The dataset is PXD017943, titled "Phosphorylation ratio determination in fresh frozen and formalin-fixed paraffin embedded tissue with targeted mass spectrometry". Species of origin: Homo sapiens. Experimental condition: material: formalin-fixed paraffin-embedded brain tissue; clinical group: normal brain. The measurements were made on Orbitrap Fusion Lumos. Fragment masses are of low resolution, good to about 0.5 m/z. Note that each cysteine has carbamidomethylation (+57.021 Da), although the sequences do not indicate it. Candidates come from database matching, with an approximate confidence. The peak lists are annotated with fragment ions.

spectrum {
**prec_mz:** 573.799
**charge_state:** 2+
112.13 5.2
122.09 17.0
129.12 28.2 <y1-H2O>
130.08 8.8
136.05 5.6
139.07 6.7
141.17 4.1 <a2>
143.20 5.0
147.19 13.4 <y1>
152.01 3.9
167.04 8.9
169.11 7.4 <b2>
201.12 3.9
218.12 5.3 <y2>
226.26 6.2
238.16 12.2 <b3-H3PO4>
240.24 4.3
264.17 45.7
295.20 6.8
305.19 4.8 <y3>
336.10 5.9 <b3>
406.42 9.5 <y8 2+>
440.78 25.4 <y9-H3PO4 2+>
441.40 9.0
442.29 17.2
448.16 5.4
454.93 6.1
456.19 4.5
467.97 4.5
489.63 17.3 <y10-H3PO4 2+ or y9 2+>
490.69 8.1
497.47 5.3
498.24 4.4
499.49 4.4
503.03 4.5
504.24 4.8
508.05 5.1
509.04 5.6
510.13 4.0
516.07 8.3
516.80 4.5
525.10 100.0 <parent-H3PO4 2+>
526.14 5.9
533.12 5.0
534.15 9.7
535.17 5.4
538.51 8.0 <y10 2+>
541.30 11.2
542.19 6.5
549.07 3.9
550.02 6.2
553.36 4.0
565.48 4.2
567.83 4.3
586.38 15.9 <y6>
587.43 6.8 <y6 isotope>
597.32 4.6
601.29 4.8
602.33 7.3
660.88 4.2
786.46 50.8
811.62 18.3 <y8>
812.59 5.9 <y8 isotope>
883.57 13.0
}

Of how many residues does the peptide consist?
The peptide is 11 residues long.

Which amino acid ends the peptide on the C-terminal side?
Lysine, K.

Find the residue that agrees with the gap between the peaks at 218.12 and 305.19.
Spacing 87.07 -> serine (S), residue mass 87.03.

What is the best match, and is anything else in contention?
APS(+79.97)PKPALSAK (prob. 0.99)